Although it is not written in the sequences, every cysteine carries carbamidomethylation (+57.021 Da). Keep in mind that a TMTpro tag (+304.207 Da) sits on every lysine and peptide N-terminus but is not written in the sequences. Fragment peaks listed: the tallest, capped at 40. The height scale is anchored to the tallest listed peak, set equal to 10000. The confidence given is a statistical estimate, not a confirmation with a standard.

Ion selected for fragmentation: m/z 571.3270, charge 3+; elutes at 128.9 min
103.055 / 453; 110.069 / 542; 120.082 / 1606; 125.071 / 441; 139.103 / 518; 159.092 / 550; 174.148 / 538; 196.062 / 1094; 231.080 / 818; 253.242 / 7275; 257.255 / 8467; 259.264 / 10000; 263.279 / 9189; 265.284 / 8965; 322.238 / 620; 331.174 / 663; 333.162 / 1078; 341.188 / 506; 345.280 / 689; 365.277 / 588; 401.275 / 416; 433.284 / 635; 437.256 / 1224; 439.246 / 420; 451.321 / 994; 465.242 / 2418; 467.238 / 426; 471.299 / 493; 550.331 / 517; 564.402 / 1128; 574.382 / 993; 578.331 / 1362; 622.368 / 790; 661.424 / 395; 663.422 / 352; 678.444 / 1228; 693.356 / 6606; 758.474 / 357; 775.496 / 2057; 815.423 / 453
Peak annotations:
120.082  imm F
437.256  a1
451.321  y1
465.242  b1
550.331  a2
564.402  y2
578.331  b2
661.424  y3-NH3
678.444  y3
693.356  b3
758.474  y4-NH3
775.496  y4
Matches:
* CLDPFPNLK - very high, 99%
Mods: only the fixed ones
Chemical formula: C66[13C]14H128N14[15N]4O20S
Calculated monoisotopic mass: 1710.9624 Da
Cleavages seen: 7 of 8
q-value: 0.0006
Neutral mass: 1710.959 Da

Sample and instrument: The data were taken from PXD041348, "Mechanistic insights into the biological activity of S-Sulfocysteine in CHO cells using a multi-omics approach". Source species: Cricetulus griseus. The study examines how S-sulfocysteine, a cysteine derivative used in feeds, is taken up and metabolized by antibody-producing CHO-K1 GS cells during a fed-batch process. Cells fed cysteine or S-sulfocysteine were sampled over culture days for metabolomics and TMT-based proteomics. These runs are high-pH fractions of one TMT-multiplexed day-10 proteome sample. The sample: run type: fraction series; strain: CHO-K1 GS; material: cells; extract: tryptic peptides, high pH reversed-phase fraction; fraction: fraction 3. Digested with trypsin. Mass spectrometer: timsTOF Pro.